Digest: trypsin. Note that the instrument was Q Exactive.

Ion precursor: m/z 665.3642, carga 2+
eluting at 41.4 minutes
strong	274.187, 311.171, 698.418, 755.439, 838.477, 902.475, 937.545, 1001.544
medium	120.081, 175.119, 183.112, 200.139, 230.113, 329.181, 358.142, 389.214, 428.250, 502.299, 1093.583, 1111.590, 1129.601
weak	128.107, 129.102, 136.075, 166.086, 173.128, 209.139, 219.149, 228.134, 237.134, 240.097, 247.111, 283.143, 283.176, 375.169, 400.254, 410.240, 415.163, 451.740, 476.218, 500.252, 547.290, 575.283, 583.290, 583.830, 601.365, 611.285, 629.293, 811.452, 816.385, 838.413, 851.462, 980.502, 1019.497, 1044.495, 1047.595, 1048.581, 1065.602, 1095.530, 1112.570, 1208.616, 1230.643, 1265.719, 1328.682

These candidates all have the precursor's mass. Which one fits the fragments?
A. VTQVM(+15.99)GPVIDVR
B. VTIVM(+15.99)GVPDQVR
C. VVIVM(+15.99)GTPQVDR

Candidate A. Matched b and y ions stand at 15 for A, 4 for B and 3 for C.

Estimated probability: 99%
Labelled peaks:
mz,ion
175.119,y1
274.187,y2
389.214,y3
502.299,y4
601.365,y5
698.418,y6
755.439,y7
902.475,y8
451.740,y8++
1001.544,y9
1129.601,y10
1230.643,y11
329.181,b3
428.250,b4
575.283,b5
838.477,y8-CH4SO
937.545,y9-CH4SO
1065.602,y10-CH4SO
1111.590,y10-H2O
1112.570,y10-NH3
183.112,b2-H2O
311.171,b3-H2O
410.240,b4-H2O
173.128,a2
400.254,a4
547.290,a5
200.139,int QV-CO
228.134,int QV
230.113,int TQ
247.111,int VM(+15.99)
375.169,int QVM(+15.99)
476.218,int TQVM(+15.99)